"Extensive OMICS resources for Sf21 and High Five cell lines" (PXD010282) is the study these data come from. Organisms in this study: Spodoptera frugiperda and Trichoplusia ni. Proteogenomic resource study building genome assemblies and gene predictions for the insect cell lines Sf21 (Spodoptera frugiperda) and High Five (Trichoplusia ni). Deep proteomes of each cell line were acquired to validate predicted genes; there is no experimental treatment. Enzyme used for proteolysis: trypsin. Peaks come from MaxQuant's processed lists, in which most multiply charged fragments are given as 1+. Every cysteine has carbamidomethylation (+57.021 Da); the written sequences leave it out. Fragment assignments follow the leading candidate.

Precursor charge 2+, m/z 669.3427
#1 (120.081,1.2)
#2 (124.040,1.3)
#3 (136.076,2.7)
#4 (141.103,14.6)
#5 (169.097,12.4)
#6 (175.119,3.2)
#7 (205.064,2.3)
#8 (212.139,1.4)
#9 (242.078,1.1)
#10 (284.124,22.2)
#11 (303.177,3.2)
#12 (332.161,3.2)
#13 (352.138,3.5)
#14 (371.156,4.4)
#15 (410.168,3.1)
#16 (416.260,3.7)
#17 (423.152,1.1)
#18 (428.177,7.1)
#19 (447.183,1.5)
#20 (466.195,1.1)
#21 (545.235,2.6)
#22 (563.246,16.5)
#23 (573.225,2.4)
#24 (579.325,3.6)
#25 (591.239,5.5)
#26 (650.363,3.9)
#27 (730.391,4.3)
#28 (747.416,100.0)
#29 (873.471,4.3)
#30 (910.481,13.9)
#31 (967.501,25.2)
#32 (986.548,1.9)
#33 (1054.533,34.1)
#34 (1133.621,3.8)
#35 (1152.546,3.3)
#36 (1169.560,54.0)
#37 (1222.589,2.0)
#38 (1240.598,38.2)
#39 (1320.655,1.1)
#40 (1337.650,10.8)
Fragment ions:
imm. F	120.081
b2	205.064
b3	352.138
y8	873.471
y9	986.548
y10	1133.621
Peptide: GM[+15.9949]FIDNVVEVAK - strong, 90%
Molecular formula: C59H96N14O19S
Theoretical neutral mass: 1336.6697 Da
Precursor error: +0.9 ppm
Explained intensity: 4%
Bond coverage: 3 of 11
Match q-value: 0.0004
Residues whose order the peaks leave open: G1-M2, D5-K12